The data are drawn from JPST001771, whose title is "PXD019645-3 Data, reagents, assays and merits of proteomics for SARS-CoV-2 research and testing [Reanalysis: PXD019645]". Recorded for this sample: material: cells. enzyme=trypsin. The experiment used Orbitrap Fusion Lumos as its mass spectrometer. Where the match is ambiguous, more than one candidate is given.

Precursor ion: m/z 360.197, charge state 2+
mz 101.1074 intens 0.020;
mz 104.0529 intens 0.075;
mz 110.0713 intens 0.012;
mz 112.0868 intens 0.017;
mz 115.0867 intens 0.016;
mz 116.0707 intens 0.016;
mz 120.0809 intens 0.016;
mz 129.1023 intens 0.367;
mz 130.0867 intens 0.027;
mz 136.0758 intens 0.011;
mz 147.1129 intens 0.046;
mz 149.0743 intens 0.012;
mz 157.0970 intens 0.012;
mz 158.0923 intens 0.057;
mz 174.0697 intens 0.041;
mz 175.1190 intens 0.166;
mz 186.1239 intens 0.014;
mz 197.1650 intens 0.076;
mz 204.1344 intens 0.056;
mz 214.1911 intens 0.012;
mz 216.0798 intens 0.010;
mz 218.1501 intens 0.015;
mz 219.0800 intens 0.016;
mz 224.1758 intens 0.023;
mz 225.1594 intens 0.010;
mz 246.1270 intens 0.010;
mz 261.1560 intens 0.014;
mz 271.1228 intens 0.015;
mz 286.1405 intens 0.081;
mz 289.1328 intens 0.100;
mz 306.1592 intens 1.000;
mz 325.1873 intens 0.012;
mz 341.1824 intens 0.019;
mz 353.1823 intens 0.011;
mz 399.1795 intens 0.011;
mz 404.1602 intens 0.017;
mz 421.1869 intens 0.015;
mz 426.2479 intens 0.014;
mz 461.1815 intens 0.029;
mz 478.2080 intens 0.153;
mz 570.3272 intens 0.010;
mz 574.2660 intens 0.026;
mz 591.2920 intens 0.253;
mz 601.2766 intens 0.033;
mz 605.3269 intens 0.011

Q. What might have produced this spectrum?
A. KGMAQGK (90%)

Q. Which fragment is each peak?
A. 101.1074 is a1, 104.0529 is imm M, 129.1023 is y1-18, 130.0867 is y1-17, 147.1129 is y1, 186.1239 is b2, 204.1344 is y2, 574.2660 is y6-17, 591.2920 is y6

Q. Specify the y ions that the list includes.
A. y1, y2 and y6.

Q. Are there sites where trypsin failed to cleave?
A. The count is 1, after K1.

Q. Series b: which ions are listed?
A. b2.

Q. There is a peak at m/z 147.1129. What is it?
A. The peak at m/z 147.1129 comes from y1, that is, the last residue (K), charge 1+.